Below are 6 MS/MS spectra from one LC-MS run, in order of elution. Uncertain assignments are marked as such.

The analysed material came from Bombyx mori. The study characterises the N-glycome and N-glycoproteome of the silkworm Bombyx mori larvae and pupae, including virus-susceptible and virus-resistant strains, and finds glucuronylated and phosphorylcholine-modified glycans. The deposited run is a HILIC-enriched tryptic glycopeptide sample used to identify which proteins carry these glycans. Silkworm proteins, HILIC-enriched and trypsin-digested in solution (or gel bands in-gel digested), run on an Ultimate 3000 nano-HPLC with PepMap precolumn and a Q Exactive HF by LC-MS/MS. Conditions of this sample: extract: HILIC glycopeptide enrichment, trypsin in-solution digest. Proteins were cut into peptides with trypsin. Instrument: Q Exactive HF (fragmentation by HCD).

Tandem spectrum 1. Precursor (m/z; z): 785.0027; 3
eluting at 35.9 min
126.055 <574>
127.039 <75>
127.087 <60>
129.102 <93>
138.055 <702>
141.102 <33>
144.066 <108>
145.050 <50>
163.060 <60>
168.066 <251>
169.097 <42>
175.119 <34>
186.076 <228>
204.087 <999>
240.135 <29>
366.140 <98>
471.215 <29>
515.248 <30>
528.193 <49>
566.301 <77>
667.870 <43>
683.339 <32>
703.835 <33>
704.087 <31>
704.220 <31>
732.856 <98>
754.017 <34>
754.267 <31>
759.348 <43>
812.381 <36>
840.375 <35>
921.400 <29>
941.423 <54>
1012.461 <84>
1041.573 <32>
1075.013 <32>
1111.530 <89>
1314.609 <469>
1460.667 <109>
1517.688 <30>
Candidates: no confident match

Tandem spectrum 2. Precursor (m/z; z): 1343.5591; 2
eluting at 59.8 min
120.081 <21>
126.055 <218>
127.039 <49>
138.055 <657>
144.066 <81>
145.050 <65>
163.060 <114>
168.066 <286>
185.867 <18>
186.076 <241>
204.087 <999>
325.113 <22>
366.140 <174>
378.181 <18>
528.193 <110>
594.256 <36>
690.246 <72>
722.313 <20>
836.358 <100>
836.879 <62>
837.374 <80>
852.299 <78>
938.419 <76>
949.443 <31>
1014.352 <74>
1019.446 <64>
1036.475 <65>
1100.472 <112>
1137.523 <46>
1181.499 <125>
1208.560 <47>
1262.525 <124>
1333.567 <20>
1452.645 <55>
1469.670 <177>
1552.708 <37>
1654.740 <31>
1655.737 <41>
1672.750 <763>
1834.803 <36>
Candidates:
1. FNATSINQSEAC(+57.02)K carrying about 1216 Da of N-glycan of unsettled composition (confidence 0.90)
Annotation:
120.081	immonium F
138.055	ox HexNAc fragment
144.066	ox HexNAc fragment
168.066	ox HexNAc-2H2O
186.076	ox HexNAc-H2O
204.087	ox HexNAc
366.140	ox HexHexNAc
378.181	y3
528.193	ox Hex2HexNAc
594.256	y5
722.313	y6
836.358	y7
836.879	Y1 2+
837.374	Y1 2+ M+1
938.419	Y2 2+
949.443	y8
1019.446	y9-NH3
1036.475	y9
1100.472	Y4 2+
1137.523	y10
1181.499	Y5 2+
1208.560	y11
1469.670	Y0
1672.750	Y1

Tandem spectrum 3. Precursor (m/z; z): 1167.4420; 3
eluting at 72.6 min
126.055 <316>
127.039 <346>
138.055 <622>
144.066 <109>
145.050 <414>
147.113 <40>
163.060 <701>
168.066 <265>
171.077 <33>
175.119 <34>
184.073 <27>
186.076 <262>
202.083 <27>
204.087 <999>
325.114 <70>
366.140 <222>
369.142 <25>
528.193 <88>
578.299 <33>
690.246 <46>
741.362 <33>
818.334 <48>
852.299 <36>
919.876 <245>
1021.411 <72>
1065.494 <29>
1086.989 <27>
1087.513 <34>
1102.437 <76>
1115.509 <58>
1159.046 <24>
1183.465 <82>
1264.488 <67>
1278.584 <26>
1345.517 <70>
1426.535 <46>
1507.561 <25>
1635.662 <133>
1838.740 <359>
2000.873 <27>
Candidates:
1. SNEDDYGN(+1864.63)YTC(+57.02)GLK (confidence 0.90)
PTMs: an N-glycan of composition HexNAc2Hex9 on N8 and carbamidomethylation on C11
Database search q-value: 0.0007
Annotation:
138.055	ox HexNAc fragment
144.066	ox HexNAc fragment
147.113	y1
168.066	ox HexNAc-2H2O
184.073	b2-H2O
186.076	ox HexNAc-H2O
202.083	b2
204.087	ox HexNAc
366.140	ox HexHexNAc
528.193	ox Hex2HexNAc
578.299	y5
741.362	y6
818.334	Y0 2+
919.876	Y1 2+
1021.411	Y2 2+
1102.437	Y3 2+
1183.465	Y4 2+
1264.488	Y5 2+
1635.662	Y0
1838.740	Y1

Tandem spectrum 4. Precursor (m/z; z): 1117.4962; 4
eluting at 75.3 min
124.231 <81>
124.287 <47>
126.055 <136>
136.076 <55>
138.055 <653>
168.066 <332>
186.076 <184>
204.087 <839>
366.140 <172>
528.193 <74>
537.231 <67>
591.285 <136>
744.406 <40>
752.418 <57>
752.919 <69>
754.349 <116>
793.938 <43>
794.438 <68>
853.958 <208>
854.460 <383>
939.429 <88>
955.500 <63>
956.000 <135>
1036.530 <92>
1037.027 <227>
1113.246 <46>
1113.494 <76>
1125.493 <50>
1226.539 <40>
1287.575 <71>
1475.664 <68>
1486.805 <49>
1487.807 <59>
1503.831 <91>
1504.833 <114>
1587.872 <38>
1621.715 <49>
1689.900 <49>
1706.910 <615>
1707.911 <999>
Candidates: unidentified

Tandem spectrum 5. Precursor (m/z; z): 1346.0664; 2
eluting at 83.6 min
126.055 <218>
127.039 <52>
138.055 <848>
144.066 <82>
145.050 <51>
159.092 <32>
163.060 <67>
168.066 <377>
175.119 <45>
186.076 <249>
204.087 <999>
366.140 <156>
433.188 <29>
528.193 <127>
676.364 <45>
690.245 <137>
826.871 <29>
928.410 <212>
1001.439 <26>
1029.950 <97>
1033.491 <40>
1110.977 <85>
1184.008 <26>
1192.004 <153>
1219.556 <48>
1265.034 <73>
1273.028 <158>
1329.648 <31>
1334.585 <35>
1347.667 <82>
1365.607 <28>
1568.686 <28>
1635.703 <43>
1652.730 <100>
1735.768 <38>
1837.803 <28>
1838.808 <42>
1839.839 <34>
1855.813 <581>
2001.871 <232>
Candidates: unknown

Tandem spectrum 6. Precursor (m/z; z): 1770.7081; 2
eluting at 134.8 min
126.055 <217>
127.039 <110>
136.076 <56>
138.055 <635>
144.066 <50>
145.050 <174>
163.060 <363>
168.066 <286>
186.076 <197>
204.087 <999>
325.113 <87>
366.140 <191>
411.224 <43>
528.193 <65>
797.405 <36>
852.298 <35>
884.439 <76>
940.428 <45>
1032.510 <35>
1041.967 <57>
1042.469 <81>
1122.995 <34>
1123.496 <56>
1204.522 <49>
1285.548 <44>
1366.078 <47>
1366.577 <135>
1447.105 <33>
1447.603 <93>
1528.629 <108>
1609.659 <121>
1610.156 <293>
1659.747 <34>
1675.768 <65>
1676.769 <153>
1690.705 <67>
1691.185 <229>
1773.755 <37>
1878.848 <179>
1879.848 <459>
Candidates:
1. YGYFN(+1864.63)FSSAEVTYK (confidence 0.90)
PTMs: an N-glycan of composition HexNAc2Hex9 on N5
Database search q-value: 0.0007
Protein match: Translocon-associated protein subunit beta (732862, Q2F5V9)
Location: 104-117
Annotation:
136.076	immonium Y
138.055	ox HexNAc fragment
144.066	ox HexNAc fragment
168.066	ox HexNAc-2H2O
186.076	ox HexNAc-H2O
204.087	ox HexNAc
366.140	ox HexHexNAc
411.224	y3
528.193	ox Hex2HexNAc
797.405	y7
884.439	y8
1366.577	b12
1675.768	Y0
1878.848	Y1